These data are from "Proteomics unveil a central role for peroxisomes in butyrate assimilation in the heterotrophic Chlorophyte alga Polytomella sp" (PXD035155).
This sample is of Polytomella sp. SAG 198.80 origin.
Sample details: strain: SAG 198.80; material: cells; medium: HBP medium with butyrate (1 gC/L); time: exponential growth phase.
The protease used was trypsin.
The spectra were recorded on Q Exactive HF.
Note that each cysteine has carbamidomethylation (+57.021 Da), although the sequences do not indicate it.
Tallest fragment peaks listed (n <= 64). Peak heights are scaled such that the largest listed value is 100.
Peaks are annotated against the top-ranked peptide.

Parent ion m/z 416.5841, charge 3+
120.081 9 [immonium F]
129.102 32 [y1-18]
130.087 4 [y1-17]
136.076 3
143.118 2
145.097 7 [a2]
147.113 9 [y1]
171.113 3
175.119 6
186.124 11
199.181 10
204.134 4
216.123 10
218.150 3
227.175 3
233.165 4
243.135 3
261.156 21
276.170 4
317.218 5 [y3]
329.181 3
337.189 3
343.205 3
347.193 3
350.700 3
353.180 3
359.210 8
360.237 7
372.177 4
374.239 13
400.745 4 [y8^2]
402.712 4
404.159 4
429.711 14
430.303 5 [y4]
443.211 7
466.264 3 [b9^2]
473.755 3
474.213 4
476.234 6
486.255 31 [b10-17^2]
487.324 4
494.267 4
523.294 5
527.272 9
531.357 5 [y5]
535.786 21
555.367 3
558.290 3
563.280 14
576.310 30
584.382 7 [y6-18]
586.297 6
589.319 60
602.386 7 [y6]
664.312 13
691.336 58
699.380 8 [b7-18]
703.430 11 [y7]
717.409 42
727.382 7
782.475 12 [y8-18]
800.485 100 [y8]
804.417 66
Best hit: TAFKPTATIGIK - very strong, 99%
Theoretical neutral mass: 1246.7285 Da
Backbone bonds with an ion: 7 of 11
Source protein: Chorismate synthase (PPAR00522_LOCUS17488, A0A7S0VEP0)
Observed mass: 1246.730 Da
Order taken from the database: T1-K4, G10-I11